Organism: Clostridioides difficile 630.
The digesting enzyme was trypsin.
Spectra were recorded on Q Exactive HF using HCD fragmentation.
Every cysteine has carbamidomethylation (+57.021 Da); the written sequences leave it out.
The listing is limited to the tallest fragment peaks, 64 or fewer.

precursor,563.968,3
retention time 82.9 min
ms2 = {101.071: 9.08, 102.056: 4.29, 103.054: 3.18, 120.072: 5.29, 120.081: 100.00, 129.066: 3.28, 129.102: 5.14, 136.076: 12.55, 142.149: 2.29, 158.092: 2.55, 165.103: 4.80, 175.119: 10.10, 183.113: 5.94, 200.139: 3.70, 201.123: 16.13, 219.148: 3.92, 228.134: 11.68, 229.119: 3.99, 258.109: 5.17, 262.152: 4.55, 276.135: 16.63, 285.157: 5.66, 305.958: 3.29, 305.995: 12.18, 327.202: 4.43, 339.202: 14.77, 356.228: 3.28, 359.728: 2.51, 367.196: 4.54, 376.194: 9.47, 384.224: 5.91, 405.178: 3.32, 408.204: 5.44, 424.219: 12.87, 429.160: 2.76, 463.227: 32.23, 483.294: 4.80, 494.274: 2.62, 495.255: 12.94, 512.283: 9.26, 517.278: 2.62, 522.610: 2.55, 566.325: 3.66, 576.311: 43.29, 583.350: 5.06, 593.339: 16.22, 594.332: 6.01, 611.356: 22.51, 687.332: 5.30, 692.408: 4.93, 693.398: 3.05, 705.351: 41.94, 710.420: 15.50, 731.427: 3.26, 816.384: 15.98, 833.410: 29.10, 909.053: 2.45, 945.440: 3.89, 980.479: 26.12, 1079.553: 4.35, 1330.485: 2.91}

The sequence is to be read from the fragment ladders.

Precursor record: m/z 563.968 | charge 3+ | neutral mass 1688.882 Da.

y fragments, read from the C-terminus, starting with one water and one proton (19.018):
y1 175.119: +156.101 = R
y2 262.152: +87.033 = S
y3 376.194: +114.042 = N
y4 463.227: +87.033 = S
y5 576.311: +113.084 = L/I
y6 705.351: +129.040 = E
y7 833.410: +128.059 = Q
y8 980.479: +147.069 = F
y9 1079.553: +99.074 = V
Gap from the last y ion to MH+: 610.34 = unidentified residues

The b series is read from the N-terminus and starts from a proton (1.007):
b2 228.134: +227.127 = a gap that could be A + R, or L/I + N, or Q + V
b3 285.157: +57.023 = G
b4 384.224: +99.067 = V
b? 512.283: +128.059 = a gap that could be Q, or A + G
b? 611.356: +99.073 = V
b? 710.420: +99.064 = V

Reading, N- to C-terminus: {227.127}GV{128.059}VVFQELSNSR (unresolved stretches are given as masses). L stands for leucine or isoleucine, which have the same mass.

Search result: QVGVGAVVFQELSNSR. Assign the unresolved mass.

QV weighs 227.127, for the gap of 227.127.
GA weighs 128.059, for the gap of 128.059.
The whole peptide comes to 1688.885 Da, against 1688.882 measured.

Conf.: 99%
Identified fragments: a1 at 101.071 | imm. E at 102.056 | imm. F at 120.081 | GA internal at 129.066 | y1-NH3 at 158.092 | y1 at 175.119 | LS-H2O internal at 183.113 | a2 at 200.139 | LS internal at 201.123 | b2 at 228.134 | QE internal at 258.109 | y2 at 262.152 | FQ internal at 276.135 | b3 at 285.157 | VGAV internal at 327.202 | a4 at 356.228 | b4-NH3 at 367.196 | y3 at 376.194 | b4 at 384.224 | FQE internal at 405.178 | y7-H2O++ at 408.204 | b5-NH3 at 424.219 | y4 at 463.227 | b6-H2O at 494.274 | b6-NH3 at 495.255 | b6 at 512.283 | y5 at 576.311 | b7-H2O at 593.339 | b7 at 611.356 | b8-H2O at 692.408 | b8-NH3 at 693.398 | y6 at 705.351 | b8 at 710.420 | y7-NH3 at 816.384 | y7 at 833.410 | y8 at 980.479 | y9 at 1079.553